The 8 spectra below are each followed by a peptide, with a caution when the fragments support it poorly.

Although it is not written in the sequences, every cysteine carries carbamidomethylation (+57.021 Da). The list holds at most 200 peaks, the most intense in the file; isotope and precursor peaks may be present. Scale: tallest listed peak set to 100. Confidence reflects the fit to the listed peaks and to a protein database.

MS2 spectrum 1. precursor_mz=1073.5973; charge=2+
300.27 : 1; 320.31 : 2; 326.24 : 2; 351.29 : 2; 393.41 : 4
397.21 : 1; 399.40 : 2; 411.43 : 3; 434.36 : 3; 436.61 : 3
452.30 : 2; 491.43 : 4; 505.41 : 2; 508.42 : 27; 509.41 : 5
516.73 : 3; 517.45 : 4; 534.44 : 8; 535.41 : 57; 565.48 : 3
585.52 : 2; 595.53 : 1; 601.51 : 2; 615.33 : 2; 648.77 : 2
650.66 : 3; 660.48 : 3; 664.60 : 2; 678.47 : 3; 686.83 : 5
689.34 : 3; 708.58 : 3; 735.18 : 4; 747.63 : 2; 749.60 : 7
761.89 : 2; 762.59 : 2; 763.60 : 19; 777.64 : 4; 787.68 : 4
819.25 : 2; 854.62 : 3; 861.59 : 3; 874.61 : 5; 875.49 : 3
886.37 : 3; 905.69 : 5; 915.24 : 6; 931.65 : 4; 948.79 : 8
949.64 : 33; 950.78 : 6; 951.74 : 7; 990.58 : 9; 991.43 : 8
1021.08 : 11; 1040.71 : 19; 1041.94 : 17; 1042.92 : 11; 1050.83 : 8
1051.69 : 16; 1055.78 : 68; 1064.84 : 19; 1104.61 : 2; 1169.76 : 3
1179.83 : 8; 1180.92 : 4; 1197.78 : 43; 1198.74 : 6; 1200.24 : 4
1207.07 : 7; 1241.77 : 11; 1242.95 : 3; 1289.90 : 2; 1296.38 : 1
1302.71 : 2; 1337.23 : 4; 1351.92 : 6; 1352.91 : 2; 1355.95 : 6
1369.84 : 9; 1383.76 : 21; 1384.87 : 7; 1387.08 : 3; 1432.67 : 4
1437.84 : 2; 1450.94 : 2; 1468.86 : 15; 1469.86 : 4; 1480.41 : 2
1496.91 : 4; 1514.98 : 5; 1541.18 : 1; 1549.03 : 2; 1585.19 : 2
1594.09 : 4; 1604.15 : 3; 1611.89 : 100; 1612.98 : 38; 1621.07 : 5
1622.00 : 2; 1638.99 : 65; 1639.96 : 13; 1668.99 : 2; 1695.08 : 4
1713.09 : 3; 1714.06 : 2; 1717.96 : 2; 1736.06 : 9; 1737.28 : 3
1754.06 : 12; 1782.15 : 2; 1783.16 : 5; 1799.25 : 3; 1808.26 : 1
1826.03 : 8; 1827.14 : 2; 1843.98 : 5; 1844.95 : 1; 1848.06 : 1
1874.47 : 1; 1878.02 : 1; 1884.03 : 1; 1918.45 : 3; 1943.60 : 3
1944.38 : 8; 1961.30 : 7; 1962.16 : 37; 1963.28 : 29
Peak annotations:
- y3, 434.36
- y4, 535.41
- y6, 763.60
- y8, 949.64
- y10, 1241.77
- y11, 1369.84
- y12, 1468.86
- y12++, 735.18
- y14, 1638.99
- y15, 1754.06
- b3, 393.41
- b4, 508.42
- b5, 565.48
- b6, 678.47
- b7, 777.64
- b8, 905.69
- b10, 1197.78
- b12, 1383.76
- b13, 1496.91
- b14, 1611.89
- b15, 1713.09
- b16, 1826.03
- b17, 1962.16
- y4-H2O, 517.45
- y7-H2O, 874.61
- y8-H2O, 931.65
- y15-H2O, 1736.06
- b4-NH3, 491.43
- b6-H2O, 660.48
- b9-H2O, 1050.83
- b9-NH3, 1051.69
- b10-H2O, 1179.83
- b15-H2O, 1695.08
- a7, 749.60
- a9, 1040.71
- a10, 1169.76
- p-H2O++, 1064.84
- b4 isotope, 509.41
- y8 isotope, 950.78
- b10-H2O isotope, 1180.92
- b10 isotope, 1198.74
- y10 isotope, 1242.95
- b12 isotope, 1384.87
- y12 isotope, 1469.86
- b14 isotope, 1612.98
- y14 isotope, 1639.96
- b15 isotope, 1714.06
- b16 isotope, 1827.14
- b17 isotope, 1963.28
Top candidate: IIR[Label:13C(6)15N(4)]DGIVQYEGELDTLK[Label:13C(6)15N(2)]R[Label:13C(6)15N(4)]
Certainty: 99%

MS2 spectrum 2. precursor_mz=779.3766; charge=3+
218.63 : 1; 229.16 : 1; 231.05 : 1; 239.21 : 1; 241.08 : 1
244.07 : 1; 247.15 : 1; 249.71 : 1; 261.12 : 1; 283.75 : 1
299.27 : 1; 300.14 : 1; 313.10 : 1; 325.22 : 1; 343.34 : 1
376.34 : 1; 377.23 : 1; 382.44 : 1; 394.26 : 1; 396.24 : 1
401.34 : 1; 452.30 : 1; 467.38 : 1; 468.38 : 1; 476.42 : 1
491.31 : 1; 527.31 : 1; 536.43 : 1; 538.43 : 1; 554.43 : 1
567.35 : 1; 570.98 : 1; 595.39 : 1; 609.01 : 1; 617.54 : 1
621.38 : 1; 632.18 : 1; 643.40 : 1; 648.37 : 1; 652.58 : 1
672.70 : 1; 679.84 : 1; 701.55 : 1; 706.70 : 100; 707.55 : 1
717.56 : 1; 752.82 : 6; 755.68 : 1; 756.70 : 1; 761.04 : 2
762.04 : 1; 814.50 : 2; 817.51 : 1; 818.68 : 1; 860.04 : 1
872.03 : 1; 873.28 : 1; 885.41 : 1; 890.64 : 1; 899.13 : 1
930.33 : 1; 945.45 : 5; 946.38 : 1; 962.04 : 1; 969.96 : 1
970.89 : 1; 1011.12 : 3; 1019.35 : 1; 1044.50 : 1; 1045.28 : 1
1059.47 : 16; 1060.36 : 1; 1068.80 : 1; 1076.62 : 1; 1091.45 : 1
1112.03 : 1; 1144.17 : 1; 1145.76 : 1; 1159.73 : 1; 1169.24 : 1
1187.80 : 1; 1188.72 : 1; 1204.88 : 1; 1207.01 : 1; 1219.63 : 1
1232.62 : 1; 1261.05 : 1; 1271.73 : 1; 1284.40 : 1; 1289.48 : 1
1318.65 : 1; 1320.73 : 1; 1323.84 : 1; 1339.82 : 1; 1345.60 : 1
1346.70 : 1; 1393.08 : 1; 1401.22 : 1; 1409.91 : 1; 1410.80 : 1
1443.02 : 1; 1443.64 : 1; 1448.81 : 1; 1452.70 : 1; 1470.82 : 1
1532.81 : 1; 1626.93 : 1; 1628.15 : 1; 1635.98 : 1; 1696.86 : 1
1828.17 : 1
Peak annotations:
- y15++, 945.45
- y16++, 1011.12
- y17++, 1059.47
- y17+++, 706.70
Top candidate: AFPMFDNIEYTEDIEVMK[Label:13C(6)15N(2)]K[Label:13C(6)15N(2)]
Certainty: 90%

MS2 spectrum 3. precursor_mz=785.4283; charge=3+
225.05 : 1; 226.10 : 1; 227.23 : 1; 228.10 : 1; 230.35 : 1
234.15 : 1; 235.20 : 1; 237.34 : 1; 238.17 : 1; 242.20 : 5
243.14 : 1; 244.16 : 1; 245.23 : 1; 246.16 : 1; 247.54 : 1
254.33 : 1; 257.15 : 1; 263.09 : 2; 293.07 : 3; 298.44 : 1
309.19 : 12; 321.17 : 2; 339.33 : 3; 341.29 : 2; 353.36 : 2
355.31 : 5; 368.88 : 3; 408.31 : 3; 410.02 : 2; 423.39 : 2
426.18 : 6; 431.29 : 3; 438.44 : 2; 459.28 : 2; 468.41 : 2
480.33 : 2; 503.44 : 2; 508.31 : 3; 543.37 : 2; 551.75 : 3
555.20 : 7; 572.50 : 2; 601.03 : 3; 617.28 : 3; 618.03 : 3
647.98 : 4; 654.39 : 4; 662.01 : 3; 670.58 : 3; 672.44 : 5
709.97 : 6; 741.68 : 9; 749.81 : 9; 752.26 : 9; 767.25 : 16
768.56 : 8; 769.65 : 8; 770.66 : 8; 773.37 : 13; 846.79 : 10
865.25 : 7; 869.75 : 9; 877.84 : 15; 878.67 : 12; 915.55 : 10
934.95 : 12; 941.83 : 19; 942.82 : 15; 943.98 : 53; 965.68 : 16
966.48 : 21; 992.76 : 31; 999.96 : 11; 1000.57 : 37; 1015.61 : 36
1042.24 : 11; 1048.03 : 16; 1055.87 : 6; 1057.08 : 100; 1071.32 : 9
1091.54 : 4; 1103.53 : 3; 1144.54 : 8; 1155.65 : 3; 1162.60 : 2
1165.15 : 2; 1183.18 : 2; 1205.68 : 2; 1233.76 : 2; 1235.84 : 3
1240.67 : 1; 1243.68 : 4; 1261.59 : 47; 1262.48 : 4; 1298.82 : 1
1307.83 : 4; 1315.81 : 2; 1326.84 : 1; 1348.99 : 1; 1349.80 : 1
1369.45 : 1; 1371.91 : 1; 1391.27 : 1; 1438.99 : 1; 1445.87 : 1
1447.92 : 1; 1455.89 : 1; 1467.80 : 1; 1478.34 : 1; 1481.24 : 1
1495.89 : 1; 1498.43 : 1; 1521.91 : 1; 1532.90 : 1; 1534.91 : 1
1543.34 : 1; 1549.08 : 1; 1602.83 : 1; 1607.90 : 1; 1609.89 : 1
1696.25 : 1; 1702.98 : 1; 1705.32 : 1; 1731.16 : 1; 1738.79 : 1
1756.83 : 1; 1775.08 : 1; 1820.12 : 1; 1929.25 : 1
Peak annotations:
- y12++, 749.81
- y14++, 865.25
- y15++, 915.55
- y16++, 943.98
- y17++, 1000.57
- y18++, 1057.08
- b2, 242.20
- b3, 355.31
- y16-H2O++, 934.95
- y18-H2O++, 1048.03
- b5-NH3, 508.31
Top candidate: IQLLGTTELSFYNLLPDK[Label:13C(6)15N(2)]DR[Label:13C(6)15N(4)]
Certainty: 80%
Other possibilities: another sequence or form (confidence 20%)

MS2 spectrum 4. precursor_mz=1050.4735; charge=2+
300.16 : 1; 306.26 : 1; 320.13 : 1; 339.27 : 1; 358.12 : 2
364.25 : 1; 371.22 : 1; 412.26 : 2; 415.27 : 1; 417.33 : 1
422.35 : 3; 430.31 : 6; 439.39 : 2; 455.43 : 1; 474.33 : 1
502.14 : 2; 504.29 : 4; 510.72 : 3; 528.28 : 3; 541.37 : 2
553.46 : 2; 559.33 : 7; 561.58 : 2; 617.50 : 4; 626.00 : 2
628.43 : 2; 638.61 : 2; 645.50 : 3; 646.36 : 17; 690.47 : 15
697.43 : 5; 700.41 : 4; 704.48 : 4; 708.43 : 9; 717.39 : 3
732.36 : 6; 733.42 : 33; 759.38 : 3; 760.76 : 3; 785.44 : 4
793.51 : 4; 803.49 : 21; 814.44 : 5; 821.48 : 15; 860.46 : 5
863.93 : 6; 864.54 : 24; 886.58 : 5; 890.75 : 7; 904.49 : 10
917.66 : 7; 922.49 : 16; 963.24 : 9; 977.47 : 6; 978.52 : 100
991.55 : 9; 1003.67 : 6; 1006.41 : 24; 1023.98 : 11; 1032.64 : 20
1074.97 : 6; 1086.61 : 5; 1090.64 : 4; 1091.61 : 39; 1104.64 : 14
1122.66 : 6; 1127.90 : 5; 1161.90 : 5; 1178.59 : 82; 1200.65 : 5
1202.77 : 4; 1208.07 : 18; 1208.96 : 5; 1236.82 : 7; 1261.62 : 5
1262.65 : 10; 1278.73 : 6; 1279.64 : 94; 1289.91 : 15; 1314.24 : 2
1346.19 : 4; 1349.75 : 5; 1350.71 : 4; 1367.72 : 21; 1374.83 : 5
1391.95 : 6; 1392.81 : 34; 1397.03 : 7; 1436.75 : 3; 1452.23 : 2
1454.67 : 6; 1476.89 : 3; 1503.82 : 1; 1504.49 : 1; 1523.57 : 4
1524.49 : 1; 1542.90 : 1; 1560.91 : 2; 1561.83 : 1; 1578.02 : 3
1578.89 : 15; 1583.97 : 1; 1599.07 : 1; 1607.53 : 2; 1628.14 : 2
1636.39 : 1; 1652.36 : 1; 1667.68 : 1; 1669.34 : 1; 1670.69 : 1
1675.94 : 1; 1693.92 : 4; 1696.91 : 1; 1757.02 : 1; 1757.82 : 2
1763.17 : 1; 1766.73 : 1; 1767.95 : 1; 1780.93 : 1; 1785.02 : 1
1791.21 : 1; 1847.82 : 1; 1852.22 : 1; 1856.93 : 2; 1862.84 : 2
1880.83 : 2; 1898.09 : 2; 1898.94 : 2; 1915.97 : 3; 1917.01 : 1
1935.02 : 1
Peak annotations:
- y3, 430.31
- y4, 559.33
- y5, 646.36
- y6, 733.42
- y7, 864.54
- y8, 978.52
- y9, 1091.61
- y10, 1178.59
- y11, 1279.64
- y12, 1392.81
- y13, 1578.89
- y14, 1693.92
- b6, 708.43
- b7, 821.48
- b8, 922.49
- b10, 1122.66
- b11, 1236.82
- b12, 1367.72
- b13, 1454.67
- b17, 1915.97
- y4-H2O, 541.37
- y5-H2O, 628.43
- y11-H2O, 1261.62
- y11-NH3, 1262.65
- y12-H2O, 1374.83
- y13-H2O, 1560.91
- b5-H2O, 504.29
- b6-H2O, 690.47
- b7-H2O, 803.49
- b8-H2O, 904.49
- b9-H2O, 991.55
- b10-H2O, 1104.64
- b12-H2O, 1349.75
- b13-H2O, 1436.75
- a7, 793.51
- b17 isotope, 1917.01
Top candidate: TFASDWLTSLNMSSENMR[Label:13C(6)15N(4)]
Certainty: 99%

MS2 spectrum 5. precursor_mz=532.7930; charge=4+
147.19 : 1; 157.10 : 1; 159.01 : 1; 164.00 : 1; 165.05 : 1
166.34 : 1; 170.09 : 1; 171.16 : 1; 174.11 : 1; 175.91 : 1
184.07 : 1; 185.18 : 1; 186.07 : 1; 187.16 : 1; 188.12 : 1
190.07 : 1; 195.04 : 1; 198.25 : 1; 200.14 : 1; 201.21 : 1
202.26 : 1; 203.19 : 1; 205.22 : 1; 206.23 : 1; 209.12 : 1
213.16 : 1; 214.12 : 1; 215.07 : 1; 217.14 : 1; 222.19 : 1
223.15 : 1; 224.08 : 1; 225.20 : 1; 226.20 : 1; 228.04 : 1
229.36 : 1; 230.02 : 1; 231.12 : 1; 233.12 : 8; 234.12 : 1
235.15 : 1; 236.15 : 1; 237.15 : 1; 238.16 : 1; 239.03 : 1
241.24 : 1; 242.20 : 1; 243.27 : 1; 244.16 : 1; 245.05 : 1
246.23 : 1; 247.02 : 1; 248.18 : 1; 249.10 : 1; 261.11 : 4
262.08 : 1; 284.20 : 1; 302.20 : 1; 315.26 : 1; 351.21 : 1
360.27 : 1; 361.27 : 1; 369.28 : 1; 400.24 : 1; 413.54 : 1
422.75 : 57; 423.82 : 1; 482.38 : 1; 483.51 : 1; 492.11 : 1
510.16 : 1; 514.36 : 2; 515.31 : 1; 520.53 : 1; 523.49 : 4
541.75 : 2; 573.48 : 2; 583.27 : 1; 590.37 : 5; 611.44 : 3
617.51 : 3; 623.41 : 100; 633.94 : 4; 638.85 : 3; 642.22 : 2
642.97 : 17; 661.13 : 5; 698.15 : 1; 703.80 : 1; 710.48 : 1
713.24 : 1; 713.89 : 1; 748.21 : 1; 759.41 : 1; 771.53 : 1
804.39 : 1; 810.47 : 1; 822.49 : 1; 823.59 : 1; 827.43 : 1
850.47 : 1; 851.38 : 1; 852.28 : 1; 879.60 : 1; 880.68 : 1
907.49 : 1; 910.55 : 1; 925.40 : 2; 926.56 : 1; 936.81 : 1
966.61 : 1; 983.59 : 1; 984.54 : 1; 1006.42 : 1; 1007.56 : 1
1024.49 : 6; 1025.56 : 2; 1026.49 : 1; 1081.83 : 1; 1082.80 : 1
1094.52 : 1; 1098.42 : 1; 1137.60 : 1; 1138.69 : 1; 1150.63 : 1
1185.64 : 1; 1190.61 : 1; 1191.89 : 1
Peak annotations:
- y7++, 422.75
- y15+++, 590.37
- y16+++, 623.41
- y17+++, 661.13
- b2, 261.11
- b11++, 642.97
- y16-H2O+++, 617.51
- b11-H2O++, 633.94
- a2, 233.12
Top candidate: FIVDK[Label:13C(6)15N(2)]ENEVSDPK[Label:13C(6)15N(2)]ELIAR[Label:13C(6)15N(4)]
Certainty: 90%

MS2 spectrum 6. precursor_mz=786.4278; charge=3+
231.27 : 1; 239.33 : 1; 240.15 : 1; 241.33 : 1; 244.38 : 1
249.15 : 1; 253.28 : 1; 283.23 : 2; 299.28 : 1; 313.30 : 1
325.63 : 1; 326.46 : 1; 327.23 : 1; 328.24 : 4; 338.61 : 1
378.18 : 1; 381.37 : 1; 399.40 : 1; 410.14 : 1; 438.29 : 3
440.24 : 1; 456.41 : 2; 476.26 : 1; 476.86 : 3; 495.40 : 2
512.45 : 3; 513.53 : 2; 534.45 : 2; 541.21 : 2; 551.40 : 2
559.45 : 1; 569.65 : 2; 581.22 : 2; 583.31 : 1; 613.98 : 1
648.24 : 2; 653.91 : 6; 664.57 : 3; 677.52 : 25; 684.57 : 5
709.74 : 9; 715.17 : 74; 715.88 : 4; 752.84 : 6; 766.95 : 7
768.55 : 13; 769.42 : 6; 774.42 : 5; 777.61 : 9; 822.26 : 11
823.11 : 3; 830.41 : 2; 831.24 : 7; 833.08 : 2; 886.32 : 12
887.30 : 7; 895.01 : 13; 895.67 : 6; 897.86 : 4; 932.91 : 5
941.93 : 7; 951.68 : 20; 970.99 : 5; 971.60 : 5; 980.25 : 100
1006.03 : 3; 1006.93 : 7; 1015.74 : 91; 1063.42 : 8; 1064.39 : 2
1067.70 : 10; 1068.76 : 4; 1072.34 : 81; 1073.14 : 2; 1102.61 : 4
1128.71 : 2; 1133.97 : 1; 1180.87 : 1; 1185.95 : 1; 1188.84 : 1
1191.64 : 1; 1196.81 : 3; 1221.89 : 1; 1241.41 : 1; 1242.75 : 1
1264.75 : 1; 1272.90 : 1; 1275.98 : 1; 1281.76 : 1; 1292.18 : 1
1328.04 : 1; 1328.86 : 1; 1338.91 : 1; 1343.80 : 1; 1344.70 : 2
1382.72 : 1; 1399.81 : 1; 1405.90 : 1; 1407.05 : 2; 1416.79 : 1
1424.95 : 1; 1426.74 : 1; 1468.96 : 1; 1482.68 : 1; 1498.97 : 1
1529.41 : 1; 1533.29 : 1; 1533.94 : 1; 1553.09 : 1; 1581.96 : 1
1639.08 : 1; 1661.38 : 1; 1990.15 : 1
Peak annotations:
- y5, 677.52
- y7++, 476.86
- y8, 1067.70
- y11++, 709.74
- y12++, 766.95
- y13++, 831.24
- y14++, 895.01
- y15++, 951.68
- y16++, 980.25
- y16+++, 653.91
- y17++, 1015.74
- y18++, 1072.34
- y18+++, 715.17
- y19+++, 752.84
- b3, 328.24
- y16-H2O++, 970.99
- b5-H2O, 438.29
- b6-H2O, 551.40
- y13-H2O++ or y13-NH3++, 822.26
- y14-H2O++ or y14-NH3++, 886.32
- y8 isotope, 1068.76
Top candidate: TLLAGLQQNHTLDFQEQVR[Label:13C(6)15N(4)]K[Label:13C(6)15N(2)]
Certainty: 99%

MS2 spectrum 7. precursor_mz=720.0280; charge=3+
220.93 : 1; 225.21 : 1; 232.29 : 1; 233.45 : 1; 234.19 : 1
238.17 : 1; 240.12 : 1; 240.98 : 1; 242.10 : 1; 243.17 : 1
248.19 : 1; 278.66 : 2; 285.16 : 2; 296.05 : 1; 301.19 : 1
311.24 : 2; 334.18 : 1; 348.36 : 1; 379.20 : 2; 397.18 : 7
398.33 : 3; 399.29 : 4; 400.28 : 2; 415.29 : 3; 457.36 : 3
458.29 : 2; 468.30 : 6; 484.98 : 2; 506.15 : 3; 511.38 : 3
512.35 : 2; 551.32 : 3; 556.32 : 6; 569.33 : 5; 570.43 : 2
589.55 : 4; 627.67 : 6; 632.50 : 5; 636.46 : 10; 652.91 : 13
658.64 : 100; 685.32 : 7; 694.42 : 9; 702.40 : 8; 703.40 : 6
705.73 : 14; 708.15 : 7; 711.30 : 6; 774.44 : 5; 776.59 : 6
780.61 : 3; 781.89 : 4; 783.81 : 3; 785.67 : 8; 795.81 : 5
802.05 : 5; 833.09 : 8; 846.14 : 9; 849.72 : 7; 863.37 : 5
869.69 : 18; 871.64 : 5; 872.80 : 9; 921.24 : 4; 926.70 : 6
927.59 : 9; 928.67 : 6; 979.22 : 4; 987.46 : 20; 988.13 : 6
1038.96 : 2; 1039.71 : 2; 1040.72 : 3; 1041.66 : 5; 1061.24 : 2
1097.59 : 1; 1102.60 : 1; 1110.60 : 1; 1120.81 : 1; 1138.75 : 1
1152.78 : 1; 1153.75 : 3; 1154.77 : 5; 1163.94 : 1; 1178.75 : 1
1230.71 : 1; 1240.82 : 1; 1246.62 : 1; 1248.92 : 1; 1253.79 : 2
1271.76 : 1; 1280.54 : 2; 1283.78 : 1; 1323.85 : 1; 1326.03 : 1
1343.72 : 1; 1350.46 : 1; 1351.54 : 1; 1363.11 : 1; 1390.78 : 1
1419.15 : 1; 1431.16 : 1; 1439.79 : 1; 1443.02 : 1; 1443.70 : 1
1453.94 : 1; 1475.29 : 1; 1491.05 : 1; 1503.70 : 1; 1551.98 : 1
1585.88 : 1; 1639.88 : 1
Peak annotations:
- y3, 397.18
- y4, 468.30
- y5, 569.33
- y5++, 285.16
- y11++, 636.46
- y14++, 785.67
- b7, 774.44
- b15++, 846.14
- b18++, 987.46
- b18+++, 658.64
- y5-H2O, 551.32
- y8-NH3, 927.59
- y15-H2O++, 833.09
- b8-H2O, 869.69
- y5 isotope, 570.43
- y8-NH3 isotope, 928.67
Top candidate: EQAFIANIPTEEVFTAPDR[Label:13C(6)15N(4)]
Certainty: 90%

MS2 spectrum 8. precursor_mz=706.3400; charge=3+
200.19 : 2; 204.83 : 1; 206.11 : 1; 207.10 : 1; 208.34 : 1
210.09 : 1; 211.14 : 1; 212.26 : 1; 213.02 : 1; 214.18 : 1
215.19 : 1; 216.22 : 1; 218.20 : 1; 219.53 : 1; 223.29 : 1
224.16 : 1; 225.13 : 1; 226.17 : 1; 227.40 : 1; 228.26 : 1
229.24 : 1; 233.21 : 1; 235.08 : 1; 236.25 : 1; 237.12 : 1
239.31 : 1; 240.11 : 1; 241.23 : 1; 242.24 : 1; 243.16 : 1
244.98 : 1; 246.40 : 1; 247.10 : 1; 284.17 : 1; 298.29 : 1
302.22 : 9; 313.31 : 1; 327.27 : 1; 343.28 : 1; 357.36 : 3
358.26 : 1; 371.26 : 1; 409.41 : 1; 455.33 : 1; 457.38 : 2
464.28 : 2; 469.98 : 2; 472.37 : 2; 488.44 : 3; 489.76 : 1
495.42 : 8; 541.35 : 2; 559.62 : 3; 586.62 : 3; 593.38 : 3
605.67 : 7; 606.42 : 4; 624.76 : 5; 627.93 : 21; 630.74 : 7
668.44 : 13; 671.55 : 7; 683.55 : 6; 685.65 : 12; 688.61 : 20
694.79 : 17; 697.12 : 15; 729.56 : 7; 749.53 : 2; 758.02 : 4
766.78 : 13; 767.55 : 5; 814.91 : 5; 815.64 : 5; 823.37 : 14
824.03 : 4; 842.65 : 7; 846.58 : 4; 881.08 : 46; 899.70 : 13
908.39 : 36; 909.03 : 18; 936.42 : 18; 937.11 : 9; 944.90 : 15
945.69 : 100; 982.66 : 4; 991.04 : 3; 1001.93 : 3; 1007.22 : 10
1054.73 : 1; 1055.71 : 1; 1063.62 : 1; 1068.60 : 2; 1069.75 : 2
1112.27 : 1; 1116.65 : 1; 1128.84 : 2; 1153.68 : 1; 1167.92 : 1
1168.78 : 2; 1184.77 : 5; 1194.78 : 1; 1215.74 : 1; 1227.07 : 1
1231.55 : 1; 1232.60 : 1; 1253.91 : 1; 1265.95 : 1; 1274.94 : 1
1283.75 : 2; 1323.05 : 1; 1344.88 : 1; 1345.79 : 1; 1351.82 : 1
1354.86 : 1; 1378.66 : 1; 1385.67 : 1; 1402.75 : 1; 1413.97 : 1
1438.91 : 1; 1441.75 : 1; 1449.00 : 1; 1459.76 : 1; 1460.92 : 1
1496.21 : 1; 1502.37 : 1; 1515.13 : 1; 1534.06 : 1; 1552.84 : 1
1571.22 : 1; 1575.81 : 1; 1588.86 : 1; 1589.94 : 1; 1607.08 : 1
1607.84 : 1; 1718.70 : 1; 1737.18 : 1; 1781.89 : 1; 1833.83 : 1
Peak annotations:
- y2, 302.22
- y4, 488.44
- y8++, 495.42
- y9++, 559.62
- y10++, 627.93
- y11++, 685.65
- y11+++, 457.38
- y12++, 766.78
- y13++, 823.37
- y14++, 881.08
- y15++, 945.69
- y15+++, 630.74
- y16++, 1001.93
- y16+++, 668.44
- b3, 357.36
- b4, 472.37
- b10++, 593.38
- b13++, 815.64
- b15++, 908.39
- y15-H2O++, 936.42
- b15-H2O++, 899.70
Top candidate: NLEDLYDK[Label:13C(6)15N(2)]EGYR[Label:13C(6)15N(4)]DGEFK[Label:13C(6)15N(2)]
Certainty: 99%

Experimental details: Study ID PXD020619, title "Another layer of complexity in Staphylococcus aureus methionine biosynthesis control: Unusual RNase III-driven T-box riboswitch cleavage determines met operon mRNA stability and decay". Biological source: Staphylococcus aureus subsp. aureus str. Newman. The study examines how a T-box riboswitch and RNase III/RNase J-mediated RNA decay control the methionine biosynthesis operon metICFE-mdh in Staphylococcus aureus. For proteomics, bacteria grown in chemically defined medium without methionine were given methionine and sampled over time, both for label-free protein quantification and for protein half-life determination by a SILAC-style heavy/light arginine and lysine medium switch. Proteolysis: trypsin. MS2 resolution: low (0.5 m/z tolerance).